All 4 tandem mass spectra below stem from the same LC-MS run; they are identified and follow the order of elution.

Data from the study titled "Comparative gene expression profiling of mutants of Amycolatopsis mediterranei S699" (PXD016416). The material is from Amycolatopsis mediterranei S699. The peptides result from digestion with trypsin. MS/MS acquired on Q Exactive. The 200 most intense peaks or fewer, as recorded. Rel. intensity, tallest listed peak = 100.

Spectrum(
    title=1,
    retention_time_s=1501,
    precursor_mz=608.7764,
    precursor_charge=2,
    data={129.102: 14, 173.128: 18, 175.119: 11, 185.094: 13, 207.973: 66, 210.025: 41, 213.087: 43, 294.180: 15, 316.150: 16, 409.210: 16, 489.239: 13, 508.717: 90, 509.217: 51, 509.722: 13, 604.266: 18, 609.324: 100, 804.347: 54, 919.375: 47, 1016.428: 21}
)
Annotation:
m/z 175.119: y1 +R
m/z 489.239: y4 +QAD
m/z 604.266: y5 +D
m/z 804.347: y7 +AE
m/z 919.375: y8 +D
m/z 1016.428: y9 +P
m/z 508.717: y9++
m/z 173.128: a2
m/z 213.087: internal PD
m/z 509.217: y9++ iso1
m/z 509.722: y9++ iso2
Proposed sequence: LSPDAEDQADR (confident)
Explained intensity: 57%; Backbone bonds with an ion: 6 of 10; Protein: LuxR family transcriptional regulator fused with ATPase domain (RAM_38420, A0A9R0UCR9)

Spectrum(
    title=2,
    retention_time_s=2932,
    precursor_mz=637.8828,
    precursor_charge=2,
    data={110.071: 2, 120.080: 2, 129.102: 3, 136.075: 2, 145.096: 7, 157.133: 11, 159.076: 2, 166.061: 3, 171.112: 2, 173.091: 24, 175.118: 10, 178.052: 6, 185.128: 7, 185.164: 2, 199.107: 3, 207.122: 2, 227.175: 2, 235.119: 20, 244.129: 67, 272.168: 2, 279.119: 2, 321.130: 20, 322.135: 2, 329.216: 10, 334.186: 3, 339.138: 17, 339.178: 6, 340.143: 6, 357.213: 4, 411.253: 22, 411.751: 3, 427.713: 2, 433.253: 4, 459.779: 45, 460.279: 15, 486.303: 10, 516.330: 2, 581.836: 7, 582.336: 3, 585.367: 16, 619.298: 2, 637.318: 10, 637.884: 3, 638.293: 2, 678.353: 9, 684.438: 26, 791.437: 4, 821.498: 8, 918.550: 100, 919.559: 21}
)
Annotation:
m/z 175.118: y1 +R
m/z 486.303: y4 +PTL
m/z 585.367: y5 +V
m/z 684.438: y6 +V
m/z 821.498: y7 +H
m/z 411.253: y7++
m/z 918.550: y8 +P
m/z 459.779: y8++
m/z 173.091: b2 +TA
m/z 244.129: b3 +A
m/z 357.213: b4 +I
m/z 145.096: a2
m/z 329.216: a4
m/z 637.884: prec++
m/z 157.133: internal AI-CO
m/z 171.112: internal PT-CO
m/z 185.128: internal AI
m/z 199.107: internal PT
m/z 207.122: internal PH-CO
m/z 235.119: internal PH
m/z 334.186: internal PHV
m/z 433.253: internal PHVV
m/z 110.071: immonium H
m/z 411.751: y7++ iso1
m/z 460.279: y8++ iso1
m/z 919.559: y8 iso1
Proposed sequence: TAAIPHVVPTLR (confident)
Explained intensity: 79%; Backbone bonds with an ion: 8 of 11; Protein: Anti-sigma factor (RAM_01465, A0A9R0U5R9)

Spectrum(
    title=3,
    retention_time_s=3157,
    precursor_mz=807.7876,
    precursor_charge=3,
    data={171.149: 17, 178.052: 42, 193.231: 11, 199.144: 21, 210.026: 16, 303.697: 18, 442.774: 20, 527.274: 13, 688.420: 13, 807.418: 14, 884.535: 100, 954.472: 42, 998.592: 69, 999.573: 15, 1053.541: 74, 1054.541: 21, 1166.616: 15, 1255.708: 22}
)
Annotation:
m/z 688.420: y6
m/z 884.535: y8 +PV
m/z 442.774: y8++
m/z 998.592: y9 +N
m/z 1255.708: y12 +GTV
m/z 199.144: b2 +VV
m/z 954.472: b9
m/z 1053.541: b10 +V
m/z 527.274: b10++
m/z 1166.616: b11 +L
m/z 171.149: a2
m/z 1054.541: b10 iso1
Proposed sequence: VVAFAHQSNVLGTVNPVSLLVEK (fairly confident)
Explained intensity: 79%; Backbone bonds with an ion: 7 of 22; Protein: Cysteine desulfurase (RAM_14395, A0A9R0NVE9)

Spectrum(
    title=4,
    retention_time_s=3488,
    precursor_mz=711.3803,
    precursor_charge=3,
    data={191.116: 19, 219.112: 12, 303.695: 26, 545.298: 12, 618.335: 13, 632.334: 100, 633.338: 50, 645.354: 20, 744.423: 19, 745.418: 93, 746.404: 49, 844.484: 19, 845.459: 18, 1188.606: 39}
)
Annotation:
m/z 545.298: y5
m/z 632.334: y6 +S
m/z 745.418: y7 +I
m/z 844.484: y8 +V
m/z 1188.606: y12
m/z 219.112: b2 +AF
m/z 191.116: a2
m/z 633.338: y6 iso1
Proposed sequence: AFLDDLAVVTGGEVISAEIGR (fairly confident)
Explained intensity: 70%; Backbone bonds with an ion: 6 of 20; Protein: Chaperonin GroEL (groEL, A0A9R0U687)